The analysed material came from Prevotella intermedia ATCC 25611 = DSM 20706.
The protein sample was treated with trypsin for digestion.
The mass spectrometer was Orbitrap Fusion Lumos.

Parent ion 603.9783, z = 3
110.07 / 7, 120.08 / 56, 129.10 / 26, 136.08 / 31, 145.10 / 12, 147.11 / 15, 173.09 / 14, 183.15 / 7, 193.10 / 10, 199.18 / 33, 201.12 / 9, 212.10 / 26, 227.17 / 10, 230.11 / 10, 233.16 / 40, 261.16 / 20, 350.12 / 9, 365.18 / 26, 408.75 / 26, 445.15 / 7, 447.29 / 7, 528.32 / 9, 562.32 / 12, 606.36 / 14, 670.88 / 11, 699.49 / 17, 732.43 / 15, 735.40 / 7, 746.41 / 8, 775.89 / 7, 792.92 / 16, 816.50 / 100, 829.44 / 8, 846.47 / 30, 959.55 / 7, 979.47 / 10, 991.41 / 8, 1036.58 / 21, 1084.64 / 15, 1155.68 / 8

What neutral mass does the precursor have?
From (m/z − 1.00728) × 3 we get 1808.913 Da.

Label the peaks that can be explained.
y1 +K = 147.11, y4 +ATK = 447.29, y5 +D = 562.32, y7 +GL = 732.43, y8 +N = 846.47, y9 +I = 959.55, b2 +FL = 261.16, y1-H2O = 129.10, y8-NH3 = 829.44, a2 = 233.16, F immonium = 120.08

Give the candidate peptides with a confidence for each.
FLEWM[Oxidation]QINGLDATKK, 0.99
Probable second peptide in the scan: ATGYPLAFVAAK (2+), giving b2 = 173.09, b3 = 230.11, y6 = 606.36, y8 = 816.50, y10 = 1036.58